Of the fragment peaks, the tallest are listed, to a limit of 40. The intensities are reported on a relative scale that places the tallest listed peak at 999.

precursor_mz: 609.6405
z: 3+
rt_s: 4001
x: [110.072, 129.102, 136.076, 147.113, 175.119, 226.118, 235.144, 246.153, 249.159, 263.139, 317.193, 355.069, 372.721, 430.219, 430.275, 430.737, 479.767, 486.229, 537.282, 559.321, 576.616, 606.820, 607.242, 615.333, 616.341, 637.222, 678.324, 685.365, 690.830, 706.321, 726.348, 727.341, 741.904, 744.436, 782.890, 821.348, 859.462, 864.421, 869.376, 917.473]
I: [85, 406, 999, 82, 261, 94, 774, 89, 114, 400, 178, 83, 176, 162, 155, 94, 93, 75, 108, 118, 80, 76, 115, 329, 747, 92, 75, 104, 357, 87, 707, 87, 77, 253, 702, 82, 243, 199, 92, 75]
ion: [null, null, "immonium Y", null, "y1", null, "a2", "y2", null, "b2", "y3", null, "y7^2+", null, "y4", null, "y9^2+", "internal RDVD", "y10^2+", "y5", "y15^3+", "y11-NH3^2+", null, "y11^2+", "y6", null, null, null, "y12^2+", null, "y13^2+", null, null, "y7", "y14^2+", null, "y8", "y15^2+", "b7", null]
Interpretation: VYLAC[+47.9847]RDVDKGELAAR
Confidence in the match: strong, 90%
Modified residues: trioxidation on C5
Theoretical neutral mass: 1825.8992 Da
Mass error: +0.2 ppm
Share of listed intensity explained: 79%
Bond coverage: 15 of 15
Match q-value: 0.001
Protein match: Retinol dehydrogenase 11 (Rdh11, Q9QYF1)
Position in protein: 65-80
Order not shown by the fragments: none

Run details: The sample derives from Mus musculus. Sample conditions: genotype: wild type; material: intestine; extract: integral membrane fraction (carbonate-extracted); time: adult. Proteins were cut into peptides with trypsin.